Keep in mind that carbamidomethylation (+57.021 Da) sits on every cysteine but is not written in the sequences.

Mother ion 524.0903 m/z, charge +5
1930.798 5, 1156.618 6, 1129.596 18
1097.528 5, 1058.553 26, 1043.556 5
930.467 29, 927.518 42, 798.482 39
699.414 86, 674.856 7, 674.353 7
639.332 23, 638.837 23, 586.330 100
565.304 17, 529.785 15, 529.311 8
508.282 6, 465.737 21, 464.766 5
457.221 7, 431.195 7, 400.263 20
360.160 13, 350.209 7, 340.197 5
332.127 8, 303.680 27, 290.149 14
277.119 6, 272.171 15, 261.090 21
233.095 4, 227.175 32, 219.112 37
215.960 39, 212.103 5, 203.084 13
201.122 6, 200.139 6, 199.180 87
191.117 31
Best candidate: LLPNKTVFENIAFAMEVIGEKPR - near certain, 99%
Chemical formula: C120H194N30O33S | Backbone bonds with an ion: 13 of 22 | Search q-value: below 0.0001 | Source protein: Cell division ATP-binding protein FtsE (ftsE, A0AAX1K3Y1) | Protein's organism: Streptococcus mutans | Residues whose order the peaks leave open: P3-N10, P22-R23
Identified fragments: 191.12 AF-CO internal; 199.18 a2; 201.12 TV internal; 203.08 AM internal; 212.10 PN internal; 219.11 AF internal; 227.18 b2; 233.10 ME-CO internal; 261.09 ME internal; 272.17 y2; 277.12 FE internal; 290.15 AFA internal; 332.13 AME internal; 340.20 PNK internal; 350.21 y6++; 360.16 MEV internal; 400.26 y3; 431.20 AMEV internal; 529.31 y4; 529.79 y9++; 565.30 y10++; 586.33 y5; 638.84 y11++; 639.33 y11++ M+1; 674.35 y12++; 674.86 y12++ M+1; 699.41 y6; 798.48 y7; 927.52 y8; 1058.55 y9; 1129.60 y10; 1156.62 b10

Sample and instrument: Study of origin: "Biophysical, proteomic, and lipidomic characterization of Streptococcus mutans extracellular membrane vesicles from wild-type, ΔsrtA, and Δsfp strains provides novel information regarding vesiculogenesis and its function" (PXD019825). The material is from Streptococcus mutans serotype C. Sample conditions: material: cytoplasmic membrane; medium: Terleckyj defined medium; genotype: wild type. Enzyme used for proteolysis: trypsin. Instrument used: Q Exactive HF.